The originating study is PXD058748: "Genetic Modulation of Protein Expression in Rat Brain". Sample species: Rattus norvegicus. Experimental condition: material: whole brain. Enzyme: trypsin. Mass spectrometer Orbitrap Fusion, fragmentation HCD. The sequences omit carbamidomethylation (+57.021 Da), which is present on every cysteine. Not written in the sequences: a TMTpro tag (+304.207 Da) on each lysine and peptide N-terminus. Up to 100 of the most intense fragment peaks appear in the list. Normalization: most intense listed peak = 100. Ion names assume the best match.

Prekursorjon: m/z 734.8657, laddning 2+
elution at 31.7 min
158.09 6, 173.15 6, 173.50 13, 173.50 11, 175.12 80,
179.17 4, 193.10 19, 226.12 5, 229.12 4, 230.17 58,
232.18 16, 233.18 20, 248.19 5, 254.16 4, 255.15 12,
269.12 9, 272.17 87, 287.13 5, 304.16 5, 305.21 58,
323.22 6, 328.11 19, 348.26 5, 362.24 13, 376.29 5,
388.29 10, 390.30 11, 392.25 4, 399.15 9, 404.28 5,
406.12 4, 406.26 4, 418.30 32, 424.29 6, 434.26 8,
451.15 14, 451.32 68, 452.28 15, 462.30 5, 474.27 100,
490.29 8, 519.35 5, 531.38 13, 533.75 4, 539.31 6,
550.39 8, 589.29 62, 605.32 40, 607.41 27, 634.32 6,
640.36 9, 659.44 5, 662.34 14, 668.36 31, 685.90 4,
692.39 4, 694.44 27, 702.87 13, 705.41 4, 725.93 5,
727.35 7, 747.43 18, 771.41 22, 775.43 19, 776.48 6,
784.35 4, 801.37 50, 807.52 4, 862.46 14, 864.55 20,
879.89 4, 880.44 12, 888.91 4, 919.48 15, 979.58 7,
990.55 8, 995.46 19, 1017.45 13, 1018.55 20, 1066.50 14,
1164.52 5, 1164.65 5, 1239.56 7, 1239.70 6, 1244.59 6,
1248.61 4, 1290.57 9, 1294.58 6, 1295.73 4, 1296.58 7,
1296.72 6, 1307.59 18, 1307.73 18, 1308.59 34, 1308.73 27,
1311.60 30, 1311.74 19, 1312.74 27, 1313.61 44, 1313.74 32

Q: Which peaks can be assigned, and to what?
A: y1+ +R (175.12) | y2+ +E (304.16) | y4+ +AV (474.27) | y5+ +D (589.29) | y7+ +PD (801.37) | y9+ +SE (1017.45) | b1+ +F (452.28) | b2+ +S (539.31) | b3+ +E (668.36) | b5+ +PD (880.44) | b6+ +D (995.46) | b7+ +A (1066.50) | y1-NH3+ (158.09) | y2-NH3+ (287.13) | y7-NH3+ (784.35) | a1+ (424.29) | a3+ (640.36) | internal-PDD (328.11) | internal-PDDA (399.15) | whole tag (305.21)

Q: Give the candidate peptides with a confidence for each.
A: FSEPDDAVER (prob. 0.99)

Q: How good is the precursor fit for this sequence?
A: The deviation from the calculated m/z of 734.8656 is +0.1 ppm.

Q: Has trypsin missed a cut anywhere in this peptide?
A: No missed sites.

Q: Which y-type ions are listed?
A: y1, y2, y4, y5, y7 and y9.